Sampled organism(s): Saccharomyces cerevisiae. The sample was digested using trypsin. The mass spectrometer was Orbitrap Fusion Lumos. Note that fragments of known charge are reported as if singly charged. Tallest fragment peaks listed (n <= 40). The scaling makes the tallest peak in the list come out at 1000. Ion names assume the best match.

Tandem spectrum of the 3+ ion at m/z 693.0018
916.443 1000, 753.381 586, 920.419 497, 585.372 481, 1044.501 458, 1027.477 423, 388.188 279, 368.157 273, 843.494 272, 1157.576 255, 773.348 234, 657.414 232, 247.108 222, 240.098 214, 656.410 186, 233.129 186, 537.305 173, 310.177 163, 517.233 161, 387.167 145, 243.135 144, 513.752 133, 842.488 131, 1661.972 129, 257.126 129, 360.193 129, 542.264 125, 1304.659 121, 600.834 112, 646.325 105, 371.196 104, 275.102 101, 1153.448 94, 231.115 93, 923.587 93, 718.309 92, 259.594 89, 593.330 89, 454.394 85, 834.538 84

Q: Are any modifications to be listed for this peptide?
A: Yes. To report: cyclisation to pyroglutamate on the N-terminus.

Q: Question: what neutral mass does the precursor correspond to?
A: The expression (m/z − 1.00728) × 3 evaluates to 2075.984 Da.

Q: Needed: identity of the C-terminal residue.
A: Lysine (K).

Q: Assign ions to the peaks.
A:
m/z 916.443: y7
m/z 753.381: y6
m/z 920.419: b7
m/z 1044.501: y8
m/z 1027.477: y8-NH3
m/z 388.188: b3
m/z 1157.576: y9
m/z 773.348: b6
m/z 247.108: a2
m/z 537.305: y4
m/z 310.177: y2
m/z 517.233: b4
m/z 243.135: int. LE
m/z 513.752: y8-H2O²⁺
m/z 257.126: int. QQ
m/z 360.193: a3
m/z 1304.659: y10
m/z 371.196: int. LEQ
m/z 275.102: b2

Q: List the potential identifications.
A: (pyro)-QYLEQQFLQYTDNLYK
P(correct): 0.99

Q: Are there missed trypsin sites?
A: None.